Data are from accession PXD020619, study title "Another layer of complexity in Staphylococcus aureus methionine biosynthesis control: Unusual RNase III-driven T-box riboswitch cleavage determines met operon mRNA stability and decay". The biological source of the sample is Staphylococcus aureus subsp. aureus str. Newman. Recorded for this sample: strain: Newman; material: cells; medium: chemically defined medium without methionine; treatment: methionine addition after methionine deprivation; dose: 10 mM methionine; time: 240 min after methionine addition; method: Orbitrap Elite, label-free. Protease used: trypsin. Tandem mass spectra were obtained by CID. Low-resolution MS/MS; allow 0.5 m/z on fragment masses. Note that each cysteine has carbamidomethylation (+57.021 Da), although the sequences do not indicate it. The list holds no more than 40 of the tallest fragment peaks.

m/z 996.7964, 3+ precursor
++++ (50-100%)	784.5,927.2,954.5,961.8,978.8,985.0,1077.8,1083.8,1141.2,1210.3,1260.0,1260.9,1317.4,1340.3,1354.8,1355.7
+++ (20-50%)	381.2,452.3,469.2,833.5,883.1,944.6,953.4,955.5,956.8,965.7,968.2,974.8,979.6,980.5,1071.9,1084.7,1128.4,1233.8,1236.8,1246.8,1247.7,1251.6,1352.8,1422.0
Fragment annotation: 381.2 y(3) +AYK, 452.3 y(4) +A, 784.5 y(7) +NFA, 954.5 y(9) +GI, 1083.8 y(10) +E, 1246.8 y(11) +Y, 1128.4 y(22)++, 1210.3 y(23)++ +Y, 1317.4 y(25)++ +IT, 1352.8 y(26)++ +A, 469.2 b(5), 953.4 b(19)++, 1233.8 b(24)++, 1340.3 b(27)++ +AAA, 1422.0 b(28)++ +Y, 944.6 b(19)-H2O++, 955.5 y(9) M+1, 1084.7 y(10) M+1, 1247.7 y(11) M+1
Putative IDs: {"NAVAITYTGDGGSSQ[Deamidated]GDFYEGINFAAAYK": "long shot", "NAVAITYTGDGGSSQGDFYEGINFAAAYK via the M+1 peak": "long shot"}
Measured neutral mass: 2987.367 Da